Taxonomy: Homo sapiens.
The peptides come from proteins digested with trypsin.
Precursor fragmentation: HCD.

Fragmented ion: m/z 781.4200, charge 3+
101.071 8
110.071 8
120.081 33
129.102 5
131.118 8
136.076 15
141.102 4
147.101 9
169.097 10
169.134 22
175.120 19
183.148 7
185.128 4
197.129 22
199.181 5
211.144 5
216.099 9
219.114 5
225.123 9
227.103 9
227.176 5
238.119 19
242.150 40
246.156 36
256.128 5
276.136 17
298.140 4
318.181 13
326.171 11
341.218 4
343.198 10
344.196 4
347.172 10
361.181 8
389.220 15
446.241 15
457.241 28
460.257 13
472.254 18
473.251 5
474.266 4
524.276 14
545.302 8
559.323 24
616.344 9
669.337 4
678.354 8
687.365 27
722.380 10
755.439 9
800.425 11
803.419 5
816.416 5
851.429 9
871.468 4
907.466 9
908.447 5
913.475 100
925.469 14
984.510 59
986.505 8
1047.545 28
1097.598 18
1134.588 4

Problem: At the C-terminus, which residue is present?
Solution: R, that is, arginine.

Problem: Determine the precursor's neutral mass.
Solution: The value is 2341.238 Da, the product of (m/z − 1.00728) and 3.

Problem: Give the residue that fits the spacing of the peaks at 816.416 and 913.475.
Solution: Spacing 97.059 -> proline (P), residue mass 97.053.

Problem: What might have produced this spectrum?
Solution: IQFAVPVFQSQIAPEAAEQIR [0.99]

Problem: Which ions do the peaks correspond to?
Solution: 913.475 y8; 984.510 y9; 242.150 b2; 120.081 immonium F; 457.241 y8²⁺; 559.323 b5; 169.134 int VP-CO; 197.129 int VP; 175.120 y1; 472.254 int PVFQ; 1097.598 y10; 276.136 int QF; 446.241 int QFAV; 389.220 b3; 460.257 b4; 318.181 int FAV; 347.172 int QFA; 169.097 int AP; 216.099 int QS; 227.103 int PE; 225.123 b2-NH3; 755.439 b7; 616.344 y5; 545.302 y4; 101.071 immonium Q; 219.114 int FA; 816.416 y7; 298.140 int APE; 185.128 int IA; 344.196 y6²⁺; 141.102 int AP-CO

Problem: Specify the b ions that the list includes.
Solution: b2, b3, b4, b5 and b7.

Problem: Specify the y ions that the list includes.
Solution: y1, y4, y5, y6, y7, y8, y9 and y10.

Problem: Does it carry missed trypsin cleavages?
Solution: Missed sites: 0.

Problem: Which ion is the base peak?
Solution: m/z 913.475, ion y8, the last 8 residues (PEAAEQIR), charge 1+.